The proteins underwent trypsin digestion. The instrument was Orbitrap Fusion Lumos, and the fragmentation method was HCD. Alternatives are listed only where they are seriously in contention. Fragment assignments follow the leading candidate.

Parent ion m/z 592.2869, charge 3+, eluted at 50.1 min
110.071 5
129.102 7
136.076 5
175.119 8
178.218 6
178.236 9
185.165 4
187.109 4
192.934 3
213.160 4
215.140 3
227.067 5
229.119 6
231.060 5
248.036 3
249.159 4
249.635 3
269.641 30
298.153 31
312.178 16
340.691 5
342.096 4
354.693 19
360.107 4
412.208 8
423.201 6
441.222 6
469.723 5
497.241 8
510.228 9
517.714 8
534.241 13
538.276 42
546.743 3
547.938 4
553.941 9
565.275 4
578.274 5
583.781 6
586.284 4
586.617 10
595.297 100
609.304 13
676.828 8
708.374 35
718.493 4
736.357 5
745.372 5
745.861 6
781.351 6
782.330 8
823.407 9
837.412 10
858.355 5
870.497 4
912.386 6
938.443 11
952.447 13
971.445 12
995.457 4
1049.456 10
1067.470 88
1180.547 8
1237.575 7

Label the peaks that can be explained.
175.119 = y1 | 312.178 = y2 | 441.222 = y3 | 538.276 = y4 | 269.641 = y4^2 | 595.297 = y5 | 298.153 = y5^2 | 823.407 = y7 | 412.208 = y7^2 | 938.443 = y8 | 469.723 = y8^2 | 583.781 = y10^2 | 676.828 = y12^2 | 497.241 = y13^3 | 553.941 = y15^3 | 423.201 = b4 | 510.228 = b5 | 609.304 = b6 | 708.374 = b7 | 354.693 = b7^2 | 837.412 = b8 | 952.447 = b9 | 1067.470 = b10 | 534.241 = b10^2 | 1180.547 = b11 | 1237.575 = b12 | 578.274 = y5-17 | 736.357 = y13-18^2 | 1049.456 = b10-18 | 586.284 = p-18^3 | 586.617 = p-17^3 | 187.109 = int. SV | 229.119 = int. VE | 231.060 = int. DD | 342.096 = int. EDD-18 | 360.107 = int. EDD | 110.071 = immonium H

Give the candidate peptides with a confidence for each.
DGLHSVVEDDLGPEHR
Confidence in the match: 0.99
Close rivals: none